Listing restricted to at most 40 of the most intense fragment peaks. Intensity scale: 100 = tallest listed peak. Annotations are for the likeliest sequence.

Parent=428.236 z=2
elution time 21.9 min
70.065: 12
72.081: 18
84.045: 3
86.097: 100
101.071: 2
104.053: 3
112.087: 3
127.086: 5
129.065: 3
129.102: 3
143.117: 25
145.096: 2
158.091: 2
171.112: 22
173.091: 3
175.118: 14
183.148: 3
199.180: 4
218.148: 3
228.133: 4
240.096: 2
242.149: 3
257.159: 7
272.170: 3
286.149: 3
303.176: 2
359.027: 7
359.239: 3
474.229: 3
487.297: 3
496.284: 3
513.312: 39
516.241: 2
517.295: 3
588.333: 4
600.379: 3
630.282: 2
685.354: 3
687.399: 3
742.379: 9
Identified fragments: imm(P) (70.065); imm(Q-NH3) (84.045); imm(L/I) (86.097); imm(Q) (101.071); imm(R-NH3) (112.087); a2 (143.117); y1-NH3 (158.091); b2 (171.112); y1 (175.118); b3 (228.133); IQ internal (242.149); y4++ (257.159); y2-NH3 (286.149); y2 (303.176); y4-NH3 (496.284); y4 (513.312); y6 (685.354); y7 (742.379)
Ranking: {"LGGDPIQR": "99%"}
Mods: none
Chemical formula: C36H62N12O12
Calculated monoisotopic mass: 854.4610 Da
Share of listed intensity explained: 76%
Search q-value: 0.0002
Neutral mass: 854.457 Da
Residues the ladder does not order: P5-I6

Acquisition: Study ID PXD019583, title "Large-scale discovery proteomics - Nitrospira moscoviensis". Sample organism: Nitrospira moscoviensis. Digested with trypsin. Acquisition was done on Q Exactive.